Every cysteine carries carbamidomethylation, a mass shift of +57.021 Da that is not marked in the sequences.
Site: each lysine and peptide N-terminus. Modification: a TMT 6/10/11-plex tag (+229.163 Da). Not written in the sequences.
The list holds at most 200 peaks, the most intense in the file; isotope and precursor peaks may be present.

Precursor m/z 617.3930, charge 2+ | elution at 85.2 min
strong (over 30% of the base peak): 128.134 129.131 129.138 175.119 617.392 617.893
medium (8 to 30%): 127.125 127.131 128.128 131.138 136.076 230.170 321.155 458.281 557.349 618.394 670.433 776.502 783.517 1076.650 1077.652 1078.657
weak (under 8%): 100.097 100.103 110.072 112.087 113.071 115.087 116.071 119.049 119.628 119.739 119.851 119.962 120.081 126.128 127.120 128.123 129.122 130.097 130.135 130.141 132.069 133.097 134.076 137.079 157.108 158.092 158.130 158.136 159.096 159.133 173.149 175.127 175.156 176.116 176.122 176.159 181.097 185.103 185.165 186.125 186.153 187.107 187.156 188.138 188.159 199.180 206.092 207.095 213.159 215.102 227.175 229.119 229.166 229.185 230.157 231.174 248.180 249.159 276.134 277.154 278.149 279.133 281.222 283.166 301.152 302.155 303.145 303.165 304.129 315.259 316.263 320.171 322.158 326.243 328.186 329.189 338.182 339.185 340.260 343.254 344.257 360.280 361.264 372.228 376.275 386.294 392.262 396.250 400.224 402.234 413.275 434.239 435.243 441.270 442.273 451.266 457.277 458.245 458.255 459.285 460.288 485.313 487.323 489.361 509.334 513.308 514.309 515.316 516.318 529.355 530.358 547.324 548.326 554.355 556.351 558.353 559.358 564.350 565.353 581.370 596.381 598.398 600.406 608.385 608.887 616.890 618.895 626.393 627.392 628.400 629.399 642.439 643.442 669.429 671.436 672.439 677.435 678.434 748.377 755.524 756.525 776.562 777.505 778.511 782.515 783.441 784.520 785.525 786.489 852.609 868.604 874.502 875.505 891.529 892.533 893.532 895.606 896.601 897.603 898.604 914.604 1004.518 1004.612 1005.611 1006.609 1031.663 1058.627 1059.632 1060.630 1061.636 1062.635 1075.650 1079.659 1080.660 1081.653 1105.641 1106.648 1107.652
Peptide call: LDVLLLYR (0.99)
Chemical formula: C56[13C]4H101N12[15N]O14; Precursor mass error: +1.5 ppm; Bonds covered: 7 of 7; Protein match: Ependymin (LOC100699761, I3KPN7); Protein's organism: Oreochromis niloticus; Peptide ends: one end was not made by the enzyme
Fragment matches: 112.09 R-NH3 immonium, 126.13 reporter, 127.12 reporter, 127.13 reporter, 127.13 reporter, 128.12 reporter, 128.13 reporter, 128.13 reporter, 129.13 reporter, 129.14 reporter, 130.14 reporter, 130.14 reporter, 131.14 reporter, 136.08 Y immonium, 137.08 Y immonium M+1, 157.11 y1-H2O, 158.09 y1-NH3, 159.10 y1-NH3 M+1, 175.12 y1, 185.17 int(VL-CO), 187.11 int(DV-CO), 199.18 int(LL-CO), 213.16 int(VL), 215.10 int(DV), 227.18 int(LL), 230.17 intact tag, 231.17 intact tag M+1, 249.16 int(LY-CO), 277.15 int(LY), 315.26 a1, 316.26 a1 M+1, 320.17 y2-H2O, 321.16 y2-NH3, 322.16 y2-NH3 M+1, 326.24 int(VLL), 328.19 int(DVL), 329.19 int(DVL) M+1, 338.18 y2, 339.19 y2 M+1, 340.26 int(LLL), 343.25 b1, 344.26 b1 M+1, 434.24 y3-NH3, 435.24 y3-NH3 M+1, 441.27 int(DVLL), 442.27 int(DVLL) M+1, 451.27 y3, 458.28 b2, 459.29 b2 M+1, 460.29 b2 M+2, 529.36 a3, 530.36 a3 M+1, 547.32 y4-NH3, 548.33 y4-NH3 M+1, 557.35 b3, 558.35 b3 M+1, 559.36 b3 M+2, 564.35 y4, 565.35 y4 M+1, 608.39 precursor-H2O++, 608.89 precursor-H2O++ M+1, 617.39 precursor++, 617.89 precursor++ M+1, 618.39 precursor++ M+2, 618.90 precursor++ M+3, 642.44 a4, 643.44 a4 M+1, 670.43 b4, 671.44 b4 M+1, 672.44 b4 M+2, 677.44 y5, 678.43 y5 M+1, 755.52 a5, 756.53 a5 M+1, 776.50 y6, 777.51 y6 M+1, 778.51 y6 M+2, 783.52 b5, 784.52 b5 M+1, 785.53 b5 M+2, 868.60 a6, 874.50 y7-NH3, 875.51 y7-NH3 M+1, 891.53 y7, 892.53 y7 M+1, 893.53 y7 M+2, 896.60 b6, 897.60 b6 M+1, 898.60 b6 M+2

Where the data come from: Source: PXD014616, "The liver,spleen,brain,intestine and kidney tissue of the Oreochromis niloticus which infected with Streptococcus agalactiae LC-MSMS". The sample derives from Oreochromis niloticus niloticus. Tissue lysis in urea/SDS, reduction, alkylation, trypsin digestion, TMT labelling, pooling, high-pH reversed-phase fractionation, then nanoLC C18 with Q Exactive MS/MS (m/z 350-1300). Conditions of this sample: fraction: 10. Digestion was done with trypsin. Mass spectrometer: Q Exactive. Fragmentation method: HCD.